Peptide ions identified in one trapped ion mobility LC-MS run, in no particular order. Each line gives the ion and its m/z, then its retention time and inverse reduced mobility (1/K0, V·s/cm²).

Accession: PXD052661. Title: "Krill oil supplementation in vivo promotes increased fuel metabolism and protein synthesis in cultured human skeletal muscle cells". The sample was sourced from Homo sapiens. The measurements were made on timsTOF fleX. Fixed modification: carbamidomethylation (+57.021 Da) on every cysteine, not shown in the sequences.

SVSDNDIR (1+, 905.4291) RT 7.9 min; 1/K0 = 1.232
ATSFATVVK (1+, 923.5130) RT 17.2 min; 1/K0 = 1.273
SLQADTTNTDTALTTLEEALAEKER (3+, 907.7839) RT 44.7 min; 1/K0 = 0.976
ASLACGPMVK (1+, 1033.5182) RT 15.9 min; 1/K0 = 1.274
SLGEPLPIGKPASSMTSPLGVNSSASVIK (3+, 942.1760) RT 38.2 min; 1/K0 = 0.963
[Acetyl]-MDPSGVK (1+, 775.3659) RT 16.0 min; 1/K0 = 1.164
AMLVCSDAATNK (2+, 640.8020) RT 14.5 min; 1/K0 = 0.862
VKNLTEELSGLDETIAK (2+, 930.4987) RT 33.3 min; 1/K0 = 1.055
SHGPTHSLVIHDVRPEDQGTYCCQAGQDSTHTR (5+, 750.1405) RT 14.0 min; 1/K0 = 0.904
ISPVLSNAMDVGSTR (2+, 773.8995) RT 28.8 min; 1/K0 = 0.973
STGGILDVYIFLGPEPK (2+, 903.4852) RT 55.1 min; 1/K0 = 0.991
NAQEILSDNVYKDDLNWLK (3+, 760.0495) RT 40.5 min; 1/K0 = 0.902
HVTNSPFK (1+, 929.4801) RT 7.9 min; 1/K0 = 1.272
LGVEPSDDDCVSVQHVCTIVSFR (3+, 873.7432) RT 35.8 min; 1/K0 = 0.874
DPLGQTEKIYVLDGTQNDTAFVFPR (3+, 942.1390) RT 41.0 min; 1/K0 = 1.069
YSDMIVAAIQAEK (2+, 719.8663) RT 32.8 min; 1/K0 = 0.999
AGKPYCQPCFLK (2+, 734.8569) RT 17.1 min; 1/K0 = 0.899
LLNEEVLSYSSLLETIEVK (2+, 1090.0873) RT 56.8 min; 1/K0 = 1.125
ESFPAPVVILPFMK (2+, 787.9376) RT 56.6 min; 1/K0 = 0.945
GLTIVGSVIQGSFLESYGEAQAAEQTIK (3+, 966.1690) RT 55.9 min; 1/K0 = 1.039
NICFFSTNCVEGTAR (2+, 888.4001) RT 31.2 min; 1/K0 = 0.999
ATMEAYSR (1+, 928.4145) RT 8.8 min; 1/K0 = 1.257
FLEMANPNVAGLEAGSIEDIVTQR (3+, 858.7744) RT 52.3 min; 1/K0 = 0.965
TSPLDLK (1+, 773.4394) RT 17.2 min; 1/K0 = 1.149
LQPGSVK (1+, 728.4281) RT 7.8 min; 1/K0 = 1.117
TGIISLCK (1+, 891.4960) RT 21.0 min; 1/K0 = 1.254
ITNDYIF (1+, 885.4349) RT 34.7 min; 1/K0 = 1.243
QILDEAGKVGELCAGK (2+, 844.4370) RT 24.2 min; 1/K0 = 1.012
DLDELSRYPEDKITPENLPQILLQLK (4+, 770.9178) RT 54.8 min; 1/K0 = 0.905
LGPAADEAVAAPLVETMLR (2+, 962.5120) RT 49.5 min; 1/K0 = 1.049
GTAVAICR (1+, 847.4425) RT 10.7 min; 1/K0 = 1.225
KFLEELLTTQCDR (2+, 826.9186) RT 29.8 min; 1/K0 = 0.980
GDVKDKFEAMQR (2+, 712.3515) RT 12.3 min; 1/K0 = 0.904
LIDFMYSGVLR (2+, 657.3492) RT 43.0 min; 1/K0 = 0.868
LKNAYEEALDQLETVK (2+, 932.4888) RT 34.7 min; 1/K0 = 1.044
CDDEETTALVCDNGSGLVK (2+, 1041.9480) RT 26.7 min; 1/K0 = 1.056
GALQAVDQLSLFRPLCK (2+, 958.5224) RT 42.5 min; 1/K0 = 1.088
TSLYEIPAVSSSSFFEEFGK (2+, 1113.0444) RT 53.9 min; 1/K0 = 1.125
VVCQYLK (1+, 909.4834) RT 13.2 min; 1/K0 = 1.266
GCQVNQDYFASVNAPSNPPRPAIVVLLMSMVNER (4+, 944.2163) RT 60.4 min; 1/K0 = 1.046
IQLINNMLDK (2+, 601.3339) RT 31.4 min; 1/K0 = 0.866
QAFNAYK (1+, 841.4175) RT 10.0 min; 1/K0 = 1.216
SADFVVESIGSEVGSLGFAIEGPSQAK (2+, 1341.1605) RT 56.7 min; 1/K0 = 1.235
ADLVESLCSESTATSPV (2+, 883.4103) RT 38.6 min; 1/K0 = 0.996
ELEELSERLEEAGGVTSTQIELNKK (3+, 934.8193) RT 33.9 min; 1/K0 = 1.055
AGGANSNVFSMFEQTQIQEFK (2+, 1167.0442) RT 47.7 min; 1/K0 = 1.130
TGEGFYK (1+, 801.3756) RT 10.1 min; 1/K0 = 1.184
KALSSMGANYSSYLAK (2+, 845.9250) RT 22.2 min; 1/K0 = 0.990
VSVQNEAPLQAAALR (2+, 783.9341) RT 26.2 min; 1/K0 = 0.952
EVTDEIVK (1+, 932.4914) RT 15.0 min; 1/K0 = 1.262
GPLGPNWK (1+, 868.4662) RT 17.9 min; 1/K0 = 1.225
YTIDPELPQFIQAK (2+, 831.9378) RT 41.3 min; 1/K0 = 0.975
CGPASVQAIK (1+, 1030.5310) RT 12.6 min; 1/K0 = 1.274
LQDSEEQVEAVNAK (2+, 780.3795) RT 14.0 min; 1/K0 = 0.926
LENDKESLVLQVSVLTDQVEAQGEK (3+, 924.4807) RT 43.1 min; 1/K0 = 0.943
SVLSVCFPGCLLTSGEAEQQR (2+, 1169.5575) RT 46.4 min; 1/K0 = 1.131
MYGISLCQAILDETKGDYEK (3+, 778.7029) RT 40.1 min; 1/K0 = 0.916
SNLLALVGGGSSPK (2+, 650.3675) RT 33.1 min; 1/K0 = 0.932
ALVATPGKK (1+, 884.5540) RT 8.0 min; 1/K0 = 1.246